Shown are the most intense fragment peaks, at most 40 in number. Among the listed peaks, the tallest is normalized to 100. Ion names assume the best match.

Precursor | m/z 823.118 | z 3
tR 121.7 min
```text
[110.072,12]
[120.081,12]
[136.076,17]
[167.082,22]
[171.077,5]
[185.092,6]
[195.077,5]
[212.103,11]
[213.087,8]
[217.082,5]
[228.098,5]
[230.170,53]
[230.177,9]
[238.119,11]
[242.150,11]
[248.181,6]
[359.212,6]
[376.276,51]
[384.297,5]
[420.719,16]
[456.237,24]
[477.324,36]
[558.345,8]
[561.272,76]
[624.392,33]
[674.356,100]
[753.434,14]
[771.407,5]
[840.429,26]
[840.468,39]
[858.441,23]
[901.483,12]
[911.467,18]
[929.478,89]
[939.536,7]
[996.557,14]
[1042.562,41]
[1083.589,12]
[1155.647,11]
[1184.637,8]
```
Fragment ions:
ion	m/z
Imm-F	120.081
int PS-H2O	167.082
int PS	185.092
int SE	217.082
whole tag	230.170
int LQ	242.150
b1+	359.212
y1+	376.276
y2+	477.324
b3+	561.272
y3+	624.392
b4+	674.356
y4+	753.434
b5+	771.407
b6-H2O+	840.429
y5+	840.468
b6+	858.441
a7+	901.483
b7-H2O+	911.467
b7+	929.478
y6+	939.536
y7+	996.557
b8+	1042.562
y8+	1083.589
b9+	1155.647
y9+	1184.637
Candidate sequences:
* [+229.1629]-ESDLPSAILQTSGVSEFTK[+229.1629] [confident]
PTMs: a TMT 6/10/11-plex tag on the N-terminus and a TMT 6/10/11-plex tag on K19; Monoisotopic mass: 2466.3259 Da; Bonds covered: 17 of 18; Stretches of unproven order: S2-D3

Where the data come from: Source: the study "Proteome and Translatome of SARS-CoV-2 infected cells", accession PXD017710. The sample material stems from Homo sapiens. Conditions of this sample: run type: fraction series; material: cells; fraction: 5. Proteolytic enzyme: trypsin. Fragmentation: HCD; instrument: Q Exactive HF.